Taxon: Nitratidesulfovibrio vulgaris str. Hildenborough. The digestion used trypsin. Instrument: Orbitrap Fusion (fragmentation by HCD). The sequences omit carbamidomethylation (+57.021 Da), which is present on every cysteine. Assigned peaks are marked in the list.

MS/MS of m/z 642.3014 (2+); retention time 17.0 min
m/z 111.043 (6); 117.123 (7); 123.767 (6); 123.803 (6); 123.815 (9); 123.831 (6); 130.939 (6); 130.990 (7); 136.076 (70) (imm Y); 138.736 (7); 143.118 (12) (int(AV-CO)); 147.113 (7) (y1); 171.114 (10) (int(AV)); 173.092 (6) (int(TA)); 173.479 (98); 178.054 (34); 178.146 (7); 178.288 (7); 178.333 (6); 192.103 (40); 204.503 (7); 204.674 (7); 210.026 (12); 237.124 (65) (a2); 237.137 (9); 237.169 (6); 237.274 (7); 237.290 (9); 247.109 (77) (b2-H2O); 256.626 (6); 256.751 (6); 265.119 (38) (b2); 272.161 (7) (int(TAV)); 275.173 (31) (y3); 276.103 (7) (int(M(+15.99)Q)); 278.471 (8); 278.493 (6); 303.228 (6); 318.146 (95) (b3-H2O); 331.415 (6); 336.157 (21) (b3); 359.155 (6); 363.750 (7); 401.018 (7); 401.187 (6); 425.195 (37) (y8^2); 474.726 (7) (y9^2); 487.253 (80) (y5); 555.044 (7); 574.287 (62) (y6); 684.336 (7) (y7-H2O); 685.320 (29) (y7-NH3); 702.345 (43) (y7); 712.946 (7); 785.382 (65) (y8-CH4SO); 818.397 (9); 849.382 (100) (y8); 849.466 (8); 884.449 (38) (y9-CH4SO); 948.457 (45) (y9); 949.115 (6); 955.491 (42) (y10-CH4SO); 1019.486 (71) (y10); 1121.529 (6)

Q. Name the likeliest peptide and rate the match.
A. YTAVM(+15.99)QSPDGAK
Confidence: high

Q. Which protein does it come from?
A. Lipoprotein, putative (DVU_3352, Q725S2), residues 62 to 73.

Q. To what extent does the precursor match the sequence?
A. theoretical_mz=642.3005; error=+1.5 ppm.

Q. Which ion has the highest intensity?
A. For m/z 849.382, the assignment is y8: the last 8 residues (MQSPDGAK), charge 1+.